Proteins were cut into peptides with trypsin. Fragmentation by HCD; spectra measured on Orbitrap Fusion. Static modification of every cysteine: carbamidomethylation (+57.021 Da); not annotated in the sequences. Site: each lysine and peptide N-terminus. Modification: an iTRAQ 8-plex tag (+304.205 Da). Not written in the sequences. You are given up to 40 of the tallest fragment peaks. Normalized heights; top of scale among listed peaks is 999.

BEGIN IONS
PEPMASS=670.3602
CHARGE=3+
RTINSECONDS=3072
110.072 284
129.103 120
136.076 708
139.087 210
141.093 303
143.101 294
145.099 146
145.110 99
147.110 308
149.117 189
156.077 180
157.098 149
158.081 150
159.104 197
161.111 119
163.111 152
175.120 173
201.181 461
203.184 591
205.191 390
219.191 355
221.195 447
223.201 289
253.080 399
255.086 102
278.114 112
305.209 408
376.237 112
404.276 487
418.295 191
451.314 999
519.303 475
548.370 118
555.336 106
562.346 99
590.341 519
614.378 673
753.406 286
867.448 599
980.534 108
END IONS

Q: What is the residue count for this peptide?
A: 12 residues long.

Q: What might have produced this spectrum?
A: {"VN[Deamidated]AYNLSDNVYK": "99%"}

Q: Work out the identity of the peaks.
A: {"imm Y": 136.076, "int(YN)": 278.114, "whole tag": 305.209, "b1": 404.276, "y1": 451.314, "b2": 519.303, "a3": 562.346, "b3": 590.341, "y2": 614.378, "b4": 753.406, "b5": 867.448, "b6": 980.534}

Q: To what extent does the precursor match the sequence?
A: The calculated value is m/z 670.3648, and the resulting error is -6.9 ppm.

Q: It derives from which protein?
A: Nebulin isoform 3 (A0A481BBQ7), residues 546 to 557; number of other genes with the same peptide: 20.